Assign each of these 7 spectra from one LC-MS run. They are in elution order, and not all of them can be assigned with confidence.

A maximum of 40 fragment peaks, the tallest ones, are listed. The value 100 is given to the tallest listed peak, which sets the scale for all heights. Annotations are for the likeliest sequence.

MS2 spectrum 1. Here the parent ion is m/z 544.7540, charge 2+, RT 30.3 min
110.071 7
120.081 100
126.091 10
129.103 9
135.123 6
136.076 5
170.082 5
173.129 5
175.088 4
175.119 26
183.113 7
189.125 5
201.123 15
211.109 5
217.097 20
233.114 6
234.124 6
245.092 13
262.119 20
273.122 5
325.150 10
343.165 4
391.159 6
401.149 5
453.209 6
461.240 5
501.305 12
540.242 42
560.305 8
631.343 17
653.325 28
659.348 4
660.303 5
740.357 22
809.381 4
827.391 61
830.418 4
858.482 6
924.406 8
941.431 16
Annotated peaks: 120.081: imm F; 136.076: imm Y; 173.129: int SI-CO; 175.119: y1; 183.113: int SI-H2O; 201.123: int SI; 234.124: a2; 245.092: b2-NH3; 262.119: b2; 273.122: y2-NH3; 453.209: y3; 540.242: y4; 653.325: y5; 740.357: y6; 809.381: y7-H2O; 827.391: y7; 924.406: y8-NH3; 941.431: y8
Candidate peptides:
1) FNSSISYDR [99%]
Chemical formula: C47H69N13O17

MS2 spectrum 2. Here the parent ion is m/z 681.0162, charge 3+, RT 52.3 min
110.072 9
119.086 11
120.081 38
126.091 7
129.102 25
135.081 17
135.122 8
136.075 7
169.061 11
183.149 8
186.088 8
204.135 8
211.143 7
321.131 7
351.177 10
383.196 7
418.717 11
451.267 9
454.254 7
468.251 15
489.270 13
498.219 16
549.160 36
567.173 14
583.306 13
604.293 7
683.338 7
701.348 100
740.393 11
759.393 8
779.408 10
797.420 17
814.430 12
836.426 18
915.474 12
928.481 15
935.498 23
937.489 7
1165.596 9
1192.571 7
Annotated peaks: 110.072: imm H; 120.081: imm F; 129.102: y1-H2O; 204.135: y2; 418.717: b8(2+); 468.251: b9(2+); 583.306: b11-H2O(2+); 779.408: b7; 836.426: b8; 935.498: b9; 1165.596: b11-H2O
Candidate peptides:
1) KEGHEVVGVFTIPDK[+86.0004]DGK [55%]
2) something else [45%]

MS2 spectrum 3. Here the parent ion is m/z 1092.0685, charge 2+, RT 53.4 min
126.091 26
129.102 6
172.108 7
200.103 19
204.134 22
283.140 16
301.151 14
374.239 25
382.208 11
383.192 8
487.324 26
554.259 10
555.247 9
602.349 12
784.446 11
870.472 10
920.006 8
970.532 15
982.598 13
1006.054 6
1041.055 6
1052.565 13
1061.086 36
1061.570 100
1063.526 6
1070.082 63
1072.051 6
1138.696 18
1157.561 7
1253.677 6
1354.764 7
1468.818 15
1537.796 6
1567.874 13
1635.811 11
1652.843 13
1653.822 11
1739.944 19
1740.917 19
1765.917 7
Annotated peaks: 129.102: y1-H2O; 172.108: a2; 200.103: b2; 204.134: y2; 283.140: b3-H2O; 301.151: b3; 382.208: b4-H2O; 383.192: b4-NH3; 554.259: b6-H2O; 1157.561: b11; 1537.796: b15; 1635.811: b16-NH3; 1765.917: b17
Candidate peptides:
1) QATVGDVNTDRPGLLDLK[+86.0004]GK [90%]
Chemical formula: C92H155N27O34

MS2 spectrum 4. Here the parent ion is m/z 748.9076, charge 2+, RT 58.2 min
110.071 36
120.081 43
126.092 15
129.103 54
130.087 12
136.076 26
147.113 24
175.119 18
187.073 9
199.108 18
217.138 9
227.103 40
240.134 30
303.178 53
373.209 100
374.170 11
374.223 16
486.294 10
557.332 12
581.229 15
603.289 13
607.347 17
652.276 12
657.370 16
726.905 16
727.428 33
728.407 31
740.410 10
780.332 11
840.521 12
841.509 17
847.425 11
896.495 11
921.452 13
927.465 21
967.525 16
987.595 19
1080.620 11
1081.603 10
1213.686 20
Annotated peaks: 120.081: imm F; 129.103: y1-H2O; 130.087: y1-NH3; 147.113: y1; 240.134: b2; 373.209: y3; 374.170: int PEF; 486.294: y4; 557.332: y5
Candidate peptides:
1) [-17.0265]-QKPEFLK[+86.0004]AIPEK [90%]
Chemical formula: C70H109N15O21

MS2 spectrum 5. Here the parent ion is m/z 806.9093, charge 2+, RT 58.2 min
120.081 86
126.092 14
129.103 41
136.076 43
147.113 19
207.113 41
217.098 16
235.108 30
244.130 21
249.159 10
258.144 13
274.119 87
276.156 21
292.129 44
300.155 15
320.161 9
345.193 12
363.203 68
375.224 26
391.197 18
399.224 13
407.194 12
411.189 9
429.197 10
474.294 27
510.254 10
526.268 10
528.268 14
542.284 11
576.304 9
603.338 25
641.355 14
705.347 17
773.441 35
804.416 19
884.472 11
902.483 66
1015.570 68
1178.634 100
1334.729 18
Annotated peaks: 120.081: imm F; 129.103: y1-H2O; 136.076: imm Y; 147.113: y1; 207.113: a2; 217.098: b2-H2O; 235.108: b2; 244.130: int SGV; 258.144: y2-H2O; 274.119: b3-H2O; 276.156: y2; 292.129: b3; 320.161: int GVY; 363.203: a4; 375.224: y3; 391.197: b4; 407.194: int SGVY; 474.294: y4; 542.284: int K[+86.0004]EVV; 603.338: y5
Candidate peptides:
1) FSGVYLEK[+86.0004]EVVEK [99%]
Chemical formula: C74H113N15O25

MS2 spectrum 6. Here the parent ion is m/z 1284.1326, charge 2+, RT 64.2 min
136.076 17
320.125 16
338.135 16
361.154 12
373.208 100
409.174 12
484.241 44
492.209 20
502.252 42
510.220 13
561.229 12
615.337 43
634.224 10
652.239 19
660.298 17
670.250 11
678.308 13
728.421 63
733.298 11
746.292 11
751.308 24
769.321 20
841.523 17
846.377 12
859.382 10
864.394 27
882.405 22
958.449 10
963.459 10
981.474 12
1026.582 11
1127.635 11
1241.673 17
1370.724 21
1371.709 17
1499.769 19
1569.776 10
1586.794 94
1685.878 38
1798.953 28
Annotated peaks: 136.076: imm Y; 320.125: b3-H2O; 338.135: b3; 361.154: int TC[+57.0215]V; 373.208: y3; 409.174: b4; 484.241: y4-H2O; 492.209: b5-H2O; 502.252: y4; 510.220: b5; 615.337: y5; 652.239: b6-H2O; 670.250: b6; 728.421: y6; 751.308: b7-H2O; 769.321: b7; 864.394: b8-H2O; 882.405: b8; 963.459: b9-H2O; 981.474: b9; 1026.582: y9; 1127.635: y10; 1241.673: y11; 1370.724: y12; 1499.769: y13; 1569.776: y14-NH3; 1586.794: y14; 1685.878: y15; 1798.953: y16
Candidate peptides:
1) SSYATC[+57.0215]VLVSEENTNAIIIEPEK [99%]
Chemical formula: C110H179N27O41S

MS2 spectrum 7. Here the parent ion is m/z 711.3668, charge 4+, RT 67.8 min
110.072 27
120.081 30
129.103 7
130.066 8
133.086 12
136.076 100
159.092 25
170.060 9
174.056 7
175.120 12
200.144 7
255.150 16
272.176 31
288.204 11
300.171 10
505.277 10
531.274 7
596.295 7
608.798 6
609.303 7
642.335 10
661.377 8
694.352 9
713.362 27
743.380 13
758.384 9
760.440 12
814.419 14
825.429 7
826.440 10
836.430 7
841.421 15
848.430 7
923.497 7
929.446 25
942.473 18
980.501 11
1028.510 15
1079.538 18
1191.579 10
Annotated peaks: 110.072: imm H; 120.081: imm F; 136.076: imm Y; 159.092: imm W; 175.120: y1; 272.176: a2; 300.171: b2; 505.277: y5; 596.295: y11(2+); 642.335: y6; 743.380: y7; 814.419: y8; 826.440: b16(2+); 848.430: y25(3+); 929.446: y9; 1028.510: y10; 1191.579: y11
Candidate peptides:
1) WLAEQTGVHIIAGAGFYVDATHSAATR [90%]
Chemical formula: C128H192N36O38

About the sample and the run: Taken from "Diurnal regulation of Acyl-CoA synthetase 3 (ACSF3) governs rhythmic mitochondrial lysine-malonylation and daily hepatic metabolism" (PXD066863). The sample under study is from Mus musculus. Conditions of this sample: material: liver; genotype: Acsf3 knockdown (sh-Acsf3); time: 21 hour; extract: anti-malonyl-lysine antibody enrichment; spike-in: heavy SILAC liver reference mix. Peptides were generated by digestion with trypsin. These are HCD spectra acquired on Orbitrap Exploris 480.